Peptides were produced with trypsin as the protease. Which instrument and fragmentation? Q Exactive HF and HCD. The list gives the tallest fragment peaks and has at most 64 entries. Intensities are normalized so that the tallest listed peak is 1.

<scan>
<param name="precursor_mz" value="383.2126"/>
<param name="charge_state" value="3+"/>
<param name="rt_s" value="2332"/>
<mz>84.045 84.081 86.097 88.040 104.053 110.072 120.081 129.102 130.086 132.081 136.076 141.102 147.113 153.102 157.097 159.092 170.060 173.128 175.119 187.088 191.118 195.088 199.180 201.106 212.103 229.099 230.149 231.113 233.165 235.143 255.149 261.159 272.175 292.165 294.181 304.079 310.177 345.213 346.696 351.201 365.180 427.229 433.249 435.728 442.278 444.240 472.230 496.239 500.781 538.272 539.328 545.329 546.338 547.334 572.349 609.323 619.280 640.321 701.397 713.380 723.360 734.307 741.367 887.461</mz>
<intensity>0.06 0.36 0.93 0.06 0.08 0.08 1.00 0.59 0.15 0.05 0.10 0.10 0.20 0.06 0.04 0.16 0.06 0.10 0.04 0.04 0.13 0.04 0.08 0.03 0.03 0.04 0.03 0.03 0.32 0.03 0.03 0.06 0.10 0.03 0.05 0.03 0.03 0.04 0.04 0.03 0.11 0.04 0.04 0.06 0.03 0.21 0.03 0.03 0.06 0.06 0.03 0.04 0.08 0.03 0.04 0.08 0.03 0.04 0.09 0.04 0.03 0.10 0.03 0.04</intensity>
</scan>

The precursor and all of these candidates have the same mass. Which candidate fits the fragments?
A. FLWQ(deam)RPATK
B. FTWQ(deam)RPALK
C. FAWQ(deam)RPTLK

Which one? A, FLWQ(deam)RPATK.

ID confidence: 0.98
Assigned peaks:
- imm. K-17, 84.081
- imm. L/I, 86.097
- imm. F, 120.081
- y1-18, 129.102
- y1-17, 130.086
- y1, 147.113
- imm. W, 159.092
- y2-18, 230.149
- a2, 233.165
- b2, 261.159
- y6(2+), 351.201
- y7-17(2+), 435.728
- y7(2+), 444.240
- int. WQ(deam)R, 472.230
- y8(2+), 500.781
- y5, 572.349
- y6, 701.397
- y7, 887.461